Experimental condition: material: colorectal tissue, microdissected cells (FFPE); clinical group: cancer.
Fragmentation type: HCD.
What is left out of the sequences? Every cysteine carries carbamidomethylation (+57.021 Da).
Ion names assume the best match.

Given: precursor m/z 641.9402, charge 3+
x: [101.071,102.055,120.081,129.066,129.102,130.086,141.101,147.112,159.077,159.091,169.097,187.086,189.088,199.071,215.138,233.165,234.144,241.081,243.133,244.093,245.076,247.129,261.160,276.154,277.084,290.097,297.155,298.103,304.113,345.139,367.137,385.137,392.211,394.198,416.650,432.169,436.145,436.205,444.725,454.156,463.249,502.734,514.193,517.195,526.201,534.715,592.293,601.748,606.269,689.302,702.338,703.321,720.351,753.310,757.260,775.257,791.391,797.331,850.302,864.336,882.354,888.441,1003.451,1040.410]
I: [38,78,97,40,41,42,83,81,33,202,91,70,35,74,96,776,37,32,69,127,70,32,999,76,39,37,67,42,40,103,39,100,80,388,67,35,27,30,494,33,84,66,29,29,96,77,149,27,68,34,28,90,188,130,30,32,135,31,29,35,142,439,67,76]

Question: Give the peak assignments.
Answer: y9++ = 444.725, y9 = 888.441, y7 = 720.351, y6 = 592.293, y8 = 791.391, internal GAD = 244.093, internal TGAD = 345.139, b4-H2O = 385.137, y7-NH3 = 703.321, y5 = 463.249, y1 = 147.112, y4 = 392.211, a1 = 102.055, b2 = 245.076, internal PAQ = 297.155, b3-H2O = 298.103, y1-NH3 = 130.086, y1-H2O = 129.102, internal DST = 304.113, Q immonium = 101.071, internal SSD = 290.097, y2 = 234.144, y9-NH3++ = 436.205, b9 = 850.302, y7-H2O = 702.338

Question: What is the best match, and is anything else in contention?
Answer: EDASSDSTGADPAQEAGTSK
Match confidence: 0.99

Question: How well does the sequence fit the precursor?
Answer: Taking 641.9399 as the calculated m/z, the error equals +0.5 ppm.

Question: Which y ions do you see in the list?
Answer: y1, y2, y4, y5, y6, y7, y8 and y9.